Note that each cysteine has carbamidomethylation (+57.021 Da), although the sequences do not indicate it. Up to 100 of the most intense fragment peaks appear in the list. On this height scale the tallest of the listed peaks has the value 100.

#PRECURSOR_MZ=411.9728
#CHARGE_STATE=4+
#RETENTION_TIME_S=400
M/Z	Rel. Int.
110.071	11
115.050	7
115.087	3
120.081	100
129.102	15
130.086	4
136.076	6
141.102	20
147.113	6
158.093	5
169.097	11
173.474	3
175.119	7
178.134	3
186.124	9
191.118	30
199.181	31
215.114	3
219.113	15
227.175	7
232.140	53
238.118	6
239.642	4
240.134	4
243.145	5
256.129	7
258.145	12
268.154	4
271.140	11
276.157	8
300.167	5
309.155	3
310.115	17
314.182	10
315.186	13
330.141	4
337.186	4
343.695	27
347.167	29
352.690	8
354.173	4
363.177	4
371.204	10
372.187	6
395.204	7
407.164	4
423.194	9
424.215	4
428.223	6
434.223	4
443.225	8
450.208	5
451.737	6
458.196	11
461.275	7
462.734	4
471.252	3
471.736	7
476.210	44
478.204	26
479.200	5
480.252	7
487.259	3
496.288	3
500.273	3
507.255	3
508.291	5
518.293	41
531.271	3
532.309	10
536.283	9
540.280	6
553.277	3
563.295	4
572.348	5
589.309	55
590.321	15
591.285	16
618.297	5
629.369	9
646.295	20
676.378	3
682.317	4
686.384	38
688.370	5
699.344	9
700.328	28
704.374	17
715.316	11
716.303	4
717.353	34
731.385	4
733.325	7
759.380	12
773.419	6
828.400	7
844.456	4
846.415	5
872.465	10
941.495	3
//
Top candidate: LLDGHPAPASPAK(gg)EK 0.99
Mods: a diglycine remnant of ubiquitin on K13; Elemental formula: C72H117N21O23; Calculated mass: 1643.8631 Da; Precursor error: -0.6 ppm; Matched intensity: 29%; Organism: Mus musculus
Labelled peaks: 518.293 is y3, 686.384 is y5, 199.181 is a2, 343.695 is y5++, 310.115 is internal DGH, 704.374 is b7, 129.102 is y1-H2O, 258.145 is y2-H2O, 110.071 is Imm-H, 872.465 is b9, 536.283 is b5, 443.225 is internal AK(gg)E, 352.690 is b7++, 276.157 is y2, 480.252 is b10++, 227.175 is b2, 256.129 is internal PAS, 773.419 is y6, 540.280 is internal PAK(gg)E, 147.113 is y1, 238.118 is internal PAS-H2O, 508.291 is a5, 337.186 is internal PAPA, 130.086 is y1-NH3, 363.177 is internal GHPA, 240.134 is internal APA, 844.456 is y7, 471.252 is y8++, 941.495 is y8, 676.378 is a7

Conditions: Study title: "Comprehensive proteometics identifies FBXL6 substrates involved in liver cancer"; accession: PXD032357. Species sampled: Mus musculus. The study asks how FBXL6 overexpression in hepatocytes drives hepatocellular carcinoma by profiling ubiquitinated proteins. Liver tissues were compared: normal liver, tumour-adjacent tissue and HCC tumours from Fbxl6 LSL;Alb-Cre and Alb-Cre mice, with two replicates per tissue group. The sample: material: liver tissue; health: hepatocellular carcinoma. Digestion protease: trypsin. Precursors were fragmented using HCD; instrument: Orbitrap Fusion.